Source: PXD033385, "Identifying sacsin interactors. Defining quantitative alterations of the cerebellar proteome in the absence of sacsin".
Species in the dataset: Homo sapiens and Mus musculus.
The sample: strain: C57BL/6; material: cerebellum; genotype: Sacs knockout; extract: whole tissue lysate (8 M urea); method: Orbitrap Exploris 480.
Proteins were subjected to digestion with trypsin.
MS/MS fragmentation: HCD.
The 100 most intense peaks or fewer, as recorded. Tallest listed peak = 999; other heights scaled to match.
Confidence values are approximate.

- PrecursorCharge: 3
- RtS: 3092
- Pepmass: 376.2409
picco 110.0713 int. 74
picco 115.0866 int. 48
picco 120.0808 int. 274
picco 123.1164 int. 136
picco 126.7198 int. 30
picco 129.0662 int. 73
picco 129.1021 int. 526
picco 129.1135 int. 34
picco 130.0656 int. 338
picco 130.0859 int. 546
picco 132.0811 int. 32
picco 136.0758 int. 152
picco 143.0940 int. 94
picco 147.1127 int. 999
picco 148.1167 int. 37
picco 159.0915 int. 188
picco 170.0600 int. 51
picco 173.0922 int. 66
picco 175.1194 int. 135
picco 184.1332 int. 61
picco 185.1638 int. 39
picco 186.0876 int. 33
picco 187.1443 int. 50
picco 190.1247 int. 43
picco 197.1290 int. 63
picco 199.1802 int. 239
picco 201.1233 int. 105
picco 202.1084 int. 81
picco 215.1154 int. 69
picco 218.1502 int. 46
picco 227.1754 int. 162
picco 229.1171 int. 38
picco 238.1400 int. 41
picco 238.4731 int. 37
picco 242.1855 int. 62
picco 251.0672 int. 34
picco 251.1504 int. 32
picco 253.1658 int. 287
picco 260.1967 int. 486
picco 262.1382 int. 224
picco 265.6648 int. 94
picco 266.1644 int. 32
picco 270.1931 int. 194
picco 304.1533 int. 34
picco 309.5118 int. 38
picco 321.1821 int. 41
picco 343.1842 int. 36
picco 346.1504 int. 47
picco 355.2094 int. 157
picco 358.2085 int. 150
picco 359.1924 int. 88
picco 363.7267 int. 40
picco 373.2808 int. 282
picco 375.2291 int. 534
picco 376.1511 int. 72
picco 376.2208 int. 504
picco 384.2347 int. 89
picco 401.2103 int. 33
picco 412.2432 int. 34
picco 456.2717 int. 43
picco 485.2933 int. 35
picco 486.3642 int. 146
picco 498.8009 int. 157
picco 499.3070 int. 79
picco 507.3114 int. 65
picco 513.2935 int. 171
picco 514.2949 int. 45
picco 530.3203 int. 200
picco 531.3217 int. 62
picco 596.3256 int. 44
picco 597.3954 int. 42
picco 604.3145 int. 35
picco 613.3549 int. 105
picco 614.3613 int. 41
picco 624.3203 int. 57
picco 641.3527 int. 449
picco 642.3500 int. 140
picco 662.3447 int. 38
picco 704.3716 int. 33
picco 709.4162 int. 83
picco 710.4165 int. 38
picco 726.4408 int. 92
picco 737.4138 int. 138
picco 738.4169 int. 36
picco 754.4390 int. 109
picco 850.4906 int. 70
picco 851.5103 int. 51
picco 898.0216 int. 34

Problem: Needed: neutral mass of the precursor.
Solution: Evaluating 3 × (m/z − 1.00728) gives 1125.701 Da.

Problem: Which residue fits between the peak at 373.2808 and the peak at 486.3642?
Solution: The peaks are 113.0834 apart, matching leucine or isoleucine (L/I) with residue mass 113.0841.

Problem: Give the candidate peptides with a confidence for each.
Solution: LRWGQIILK (0.99)

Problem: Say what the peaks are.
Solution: 129.10 [y1-H2O], 129.11 [immonium R], 130.09 [y1-NH3], 147.11 [y1], 148.12 [y1 M+1], 159.09 [immonium W], 186.09 [GQ internal], 187.14 [y3 2+], 199.18 [II-CO internal], 227.18 [II internal], 242.19 [y2-H2O], 253.17 [b2-NH3], 260.20 [y2], 270.19 [b2], 321.18 [b5 2+], 373.28 [y3], 456.27 [b3], 486.36 [y4], 498.80 [y8-NH3 2+], 499.31 [y8-NH3 2+ M+1], 507.31 [y8 2+], 513.29 [b4], 514.29 [b4 M+1], 597.40 [y5-NH3], 613.35 [a5], 614.36 [a5 M+1], 624.32 [b5-NH3], 641.35 [b5], 642.35 [b5 M+1], 726.44 [a6], 737.41 [b6-NH3], 738.42 [b6-NH3 M+1], 754.44 [b6], 850.49 [b7-NH3]